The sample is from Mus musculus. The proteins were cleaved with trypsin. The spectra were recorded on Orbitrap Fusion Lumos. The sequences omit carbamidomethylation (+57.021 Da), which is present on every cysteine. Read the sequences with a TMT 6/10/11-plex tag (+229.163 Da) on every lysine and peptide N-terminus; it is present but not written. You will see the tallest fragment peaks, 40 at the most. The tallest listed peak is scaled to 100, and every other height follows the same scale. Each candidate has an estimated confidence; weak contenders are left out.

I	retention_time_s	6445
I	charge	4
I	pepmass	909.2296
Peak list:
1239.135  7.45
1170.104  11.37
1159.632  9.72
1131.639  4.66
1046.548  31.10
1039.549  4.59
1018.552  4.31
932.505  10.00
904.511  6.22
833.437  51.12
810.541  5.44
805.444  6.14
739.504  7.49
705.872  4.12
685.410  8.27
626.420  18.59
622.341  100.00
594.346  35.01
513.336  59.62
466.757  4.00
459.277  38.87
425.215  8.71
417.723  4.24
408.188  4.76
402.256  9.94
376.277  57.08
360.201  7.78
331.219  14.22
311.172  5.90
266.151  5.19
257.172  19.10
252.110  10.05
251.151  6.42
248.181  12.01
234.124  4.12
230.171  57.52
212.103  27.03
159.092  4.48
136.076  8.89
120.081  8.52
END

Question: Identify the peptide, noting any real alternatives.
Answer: TAGYPNVNIHNFTTSWRDGMAFNALIHK (very strong, 99%)

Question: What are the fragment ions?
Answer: imm F at 120.081, imm Y at 136.076, imm W at 159.092, internal PN at 212.103, whole tag at 230.171, internal IH at 251.151, internal HN at 252.110, y2++ at 257.172, internal PNV at 311.172, b1 at 331.219, y1 at 376.277, b2 at 402.256, internal PNVN at 425.215, b3 at 459.277, y2 at 513.336, a4 at 594.346, b4 at 622.341, y3 at 626.420, b11++ at 705.872, y4 at 739.504, a6 at 805.444, y5 at 810.541, b6 at 833.437, a7 at 904.511, b7 at 932.505, a8 at 1018.552, b8 at 1046.548, a9 at 1131.639, b9 at 1159.632

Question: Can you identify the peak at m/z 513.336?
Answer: m/z: 513.336 | Ion: y2 | Description: the last 2 residues (HK), charge 1+

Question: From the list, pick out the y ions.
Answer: y1, y2, y3, y4 and y5.

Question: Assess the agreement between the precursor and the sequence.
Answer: Taking 909.2252 as the calculated m/z, the error equals +4.9 ppm.